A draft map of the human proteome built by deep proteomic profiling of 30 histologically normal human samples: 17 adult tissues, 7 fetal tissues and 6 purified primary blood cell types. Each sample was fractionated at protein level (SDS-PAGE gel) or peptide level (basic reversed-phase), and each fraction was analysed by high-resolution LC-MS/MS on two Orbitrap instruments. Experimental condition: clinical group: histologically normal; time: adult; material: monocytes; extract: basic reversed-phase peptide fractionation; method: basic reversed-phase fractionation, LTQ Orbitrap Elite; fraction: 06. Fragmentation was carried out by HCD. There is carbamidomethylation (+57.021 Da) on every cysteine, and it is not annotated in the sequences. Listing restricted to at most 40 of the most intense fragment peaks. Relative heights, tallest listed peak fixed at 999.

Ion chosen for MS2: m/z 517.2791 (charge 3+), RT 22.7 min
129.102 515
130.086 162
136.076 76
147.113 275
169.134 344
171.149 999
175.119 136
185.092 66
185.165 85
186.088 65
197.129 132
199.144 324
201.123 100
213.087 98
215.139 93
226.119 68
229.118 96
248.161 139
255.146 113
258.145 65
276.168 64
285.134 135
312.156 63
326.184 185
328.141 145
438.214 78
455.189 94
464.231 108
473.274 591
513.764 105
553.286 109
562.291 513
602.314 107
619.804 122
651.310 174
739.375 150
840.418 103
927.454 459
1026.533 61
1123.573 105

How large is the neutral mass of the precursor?
1548.815 Da, obtained as 3 × (m/z − 1.00728).

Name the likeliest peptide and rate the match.
VVLDPVSTHEPQTK (confidence 0.99)

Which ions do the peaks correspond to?
ion	m/z
y1-H2O+	129.102
y1-NH3+	130.086
y1+	147.113
int(PV-CO)	169.134
a2+	171.149
int(DP-CO)	185.092
int(PV)	197.129
b2+	199.144
int(LD-CO)	201.123
int(DP)	213.087
int(PQ)	226.119
int(LD)	229.118
y2+	248.161
int(DPV)	312.156
int(STHE)	455.189
y8++	464.231
y4+	473.274
y9++	513.764
y10-H2O++	553.286
y10++	562.291
y5+	602.314
y11++	619.804
int(PVSTHE)	651.310
y6+	739.375
y7+	840.418
y8+	927.454
y10+	1123.573

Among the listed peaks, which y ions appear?
y1, y2, y4, y5, y6, y7, y8, y9, y10 and y11.

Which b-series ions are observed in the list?
b2.